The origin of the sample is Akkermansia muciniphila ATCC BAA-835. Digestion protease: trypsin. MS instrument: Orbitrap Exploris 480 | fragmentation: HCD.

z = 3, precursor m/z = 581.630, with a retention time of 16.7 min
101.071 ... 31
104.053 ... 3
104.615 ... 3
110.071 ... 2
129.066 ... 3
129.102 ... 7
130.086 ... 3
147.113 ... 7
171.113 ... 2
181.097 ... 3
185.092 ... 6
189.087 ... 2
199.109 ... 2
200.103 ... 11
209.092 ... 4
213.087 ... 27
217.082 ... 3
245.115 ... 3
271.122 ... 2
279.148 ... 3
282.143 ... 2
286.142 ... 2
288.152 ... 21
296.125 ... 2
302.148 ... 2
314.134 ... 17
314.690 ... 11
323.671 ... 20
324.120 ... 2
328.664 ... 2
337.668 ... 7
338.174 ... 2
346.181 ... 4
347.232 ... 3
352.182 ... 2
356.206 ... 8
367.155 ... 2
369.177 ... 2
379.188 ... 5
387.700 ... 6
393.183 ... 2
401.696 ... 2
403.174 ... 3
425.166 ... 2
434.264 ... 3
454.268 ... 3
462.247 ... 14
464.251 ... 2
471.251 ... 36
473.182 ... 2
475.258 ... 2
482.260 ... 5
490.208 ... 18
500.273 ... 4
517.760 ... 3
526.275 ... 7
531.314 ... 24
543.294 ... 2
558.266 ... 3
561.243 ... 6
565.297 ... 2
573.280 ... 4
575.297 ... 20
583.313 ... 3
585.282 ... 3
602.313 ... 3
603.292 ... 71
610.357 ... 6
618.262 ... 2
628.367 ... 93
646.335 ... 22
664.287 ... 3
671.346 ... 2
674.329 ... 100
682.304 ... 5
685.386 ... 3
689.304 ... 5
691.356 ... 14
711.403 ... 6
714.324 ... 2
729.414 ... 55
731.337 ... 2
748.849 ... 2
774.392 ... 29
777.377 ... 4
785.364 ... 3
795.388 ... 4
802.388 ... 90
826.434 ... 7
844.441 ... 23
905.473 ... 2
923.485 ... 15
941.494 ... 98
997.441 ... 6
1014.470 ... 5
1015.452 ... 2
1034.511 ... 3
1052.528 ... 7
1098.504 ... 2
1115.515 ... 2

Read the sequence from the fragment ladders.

The precursor's neutral mass is 1741.868 Da, given m/z 581.630 and charge 3+.

The y-ion series, read from the C-terminus, with a start of 19.018 (water plus a proton):
y1 147.113: +128.095 = K
y3 347.232: +200.119 = possibly L/I + S, or T + V (order not shown)
y4 434.264: +87.032 = S
y5 531.314: +97.050 = P
y6 628.367: +97.053 = P
y7 729.414: +101.047 = T
y8 844.441: +115.027 = D
y9 941.494: +97.053 = P
Intact peptide (MH+) less the final y ion: 801.38 = an open gap

The b-ion series, read from the N-terminus, with a start of 1.007 (one proton):
b2 288.152: +287.145 = possibly M + R, or T + W (order not shown)
b3 403.174: +115.022 = D
b4 490.208: +87.034 = S
b5 603.292: +113.084 = L/I
b6 674.329: +71.037 = A
b7 802.388: +128.059 = Q
b9 1014.470: +212.082 = possibly D + P (order not shown)
b10 1115.515: +101.045 = T

Combined: {287.145}DSLAQPDTPPS{200.119}K. These steps give only the mass of each gap. Each L may be isoleucine.

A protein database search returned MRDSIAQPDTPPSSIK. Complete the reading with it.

287.145 = MR (calculated 287.142)
200.119 = SI (calculated 200.116)
Its calculated mass is 1741.867 Da, and the precursor gives 1741.868.

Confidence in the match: 99%
Fragment matches:
m/z 101.071: immonium Q
m/z 104.053: immonium M
m/z 129.102: y1-H2O
m/z 130.086: y1-NH3
m/z 147.113: y1
m/z 171.113: int(TP-CO)
m/z 181.097: int(TP-H2O)
m/z 185.092: int(PS)
m/z 189.087: int(DT-CO)
m/z 199.109: int(TP)
m/z 200.103: int(AQ)
m/z 213.087: int(PD)
m/z 217.082: int(DT)
m/z 271.122: b2-NH3
m/z 282.143: int(PPS)
m/z 288.152: b2
m/z 296.125: int(PDT-H2O)
m/z 302.148: b5^2+
m/z 314.134: int(PDT)
m/z 314.690: y6^2+
m/z 328.664: b6-H2O^2+
m/z 337.668: b6^2+
m/z 347.232: y3
m/z 356.206: y7-H2O^2+
m/z 369.177: int(PPSS)
m/z 393.183: b7-NH3^2+
m/z 401.696: b7^2+
m/z 403.174: b3
m/z 434.264: y4
m/z 462.247: y9-H2O^2+
m/z 471.251: y9^2+
m/z 473.182: b4-NH3
m/z 482.260: int(PPSSI)
m/z 490.208: b4
m/z 526.275: y10-H2O^2+
m/z 531.314: y5
m/z 558.266: b10^2+
m/z 575.297: a5
m/z 585.282: b5-H2O
m/z 603.292: b5
m/z 610.357: y6-H2O
m/z 628.367: y6
m/z 646.335: a6
m/z 674.329: b6
m/z 711.403: y7-H2O
m/z 729.414: y7
m/z 774.392: a7
m/z 785.364: b7-NH3
m/z 802.388: b7
m/z 826.434: y8-H2O
m/z 844.441: y8
m/z 923.485: y9-H2O
m/z 941.494: y9
m/z 997.441: b9-NH3
m/z 1014.470: b9
m/z 1052.528: y10-NH3
m/z 1115.515: b10